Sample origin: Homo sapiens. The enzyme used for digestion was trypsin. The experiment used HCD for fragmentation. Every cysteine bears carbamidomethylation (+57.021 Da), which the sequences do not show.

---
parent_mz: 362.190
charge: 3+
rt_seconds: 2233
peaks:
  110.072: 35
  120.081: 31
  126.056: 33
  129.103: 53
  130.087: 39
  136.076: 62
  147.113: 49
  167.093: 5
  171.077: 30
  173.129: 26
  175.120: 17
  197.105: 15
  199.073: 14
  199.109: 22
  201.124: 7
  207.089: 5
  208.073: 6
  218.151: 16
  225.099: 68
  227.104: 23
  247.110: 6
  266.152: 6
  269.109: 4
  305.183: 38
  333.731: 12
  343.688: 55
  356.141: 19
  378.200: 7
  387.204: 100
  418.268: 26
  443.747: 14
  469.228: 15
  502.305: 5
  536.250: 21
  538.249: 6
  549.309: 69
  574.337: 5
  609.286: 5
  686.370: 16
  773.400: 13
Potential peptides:
  (-17.03)-QSLSHMLSAK: 99%
Chemical formula: C46H77N13O15S
Calculated monoisotopic mass: 1083.5383 Da
Bond coverage: 8 of 9
Organism: Homo sapiens
Measured neutral mass: 1083.548 Da
Order taken from the database: Q1-S2
Fragment assignments:
y1 147.11
y2 218.15
y3 305.18
y4 418.27
y5 549.31
y6 686.37
y6(2+) 343.69
y7 773.40
y7(2+) 387.20
y8(2+) 443.75
b2 199.07
b5 536.25
y1-18 129.10
y1-17 130.09
y2-17 201.12
y5-18(2+) 266.15
y7-18(2+) 378.20
a2 171.08
int. SH-28 197.11
int. SH-18 207.09
int. SH 225.10
int. HM 269.11
int. SHM 356.14
int. LSHM 469.23
immonium H 110.07